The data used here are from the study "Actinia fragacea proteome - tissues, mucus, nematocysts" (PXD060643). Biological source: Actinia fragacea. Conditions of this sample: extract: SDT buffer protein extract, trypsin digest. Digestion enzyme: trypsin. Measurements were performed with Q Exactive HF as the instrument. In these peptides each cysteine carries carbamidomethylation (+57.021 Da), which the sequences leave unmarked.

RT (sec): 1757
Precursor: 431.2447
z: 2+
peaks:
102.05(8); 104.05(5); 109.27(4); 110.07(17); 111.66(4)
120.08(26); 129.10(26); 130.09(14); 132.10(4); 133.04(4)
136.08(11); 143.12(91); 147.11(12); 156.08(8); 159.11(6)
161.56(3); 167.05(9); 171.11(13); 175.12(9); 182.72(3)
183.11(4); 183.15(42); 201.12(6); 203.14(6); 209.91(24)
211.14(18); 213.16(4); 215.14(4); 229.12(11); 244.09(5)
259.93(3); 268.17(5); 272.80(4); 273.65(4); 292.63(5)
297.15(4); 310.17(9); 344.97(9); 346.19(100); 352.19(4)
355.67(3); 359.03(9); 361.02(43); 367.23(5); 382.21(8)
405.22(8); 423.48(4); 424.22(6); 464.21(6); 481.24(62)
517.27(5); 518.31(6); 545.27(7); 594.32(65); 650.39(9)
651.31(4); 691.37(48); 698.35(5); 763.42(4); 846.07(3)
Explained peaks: 147.11 [y1], 310.17 [y2], 424.22 [y3], 481.24 [y4], 594.32 [y5], 691.37 [y6], 346.19 [y6 2+], 171.11 [b2], 268.17 [b3], 129.10 [y1-H2O], 130.09 [y1-NH3], 464.21 [y4-NH3], 698.35 [b7-NH3], 143.12 [a2], 183.15 [int IP-CO], 211.14 [int IP], 382.21 [int PLGN], 545.27 [int PLGNY], 136.08 [imm. Y]
Call: GIPLGNYK, 0.99
Elemental formula: C40H64N10O11
Mass error: -0.9 ppm
Explained intensity: 64%
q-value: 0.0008
From protein: Protocadherin-like protein (LOC116305383, A0A6P8IZC5)
Precursor neutral mass: 860.475 Da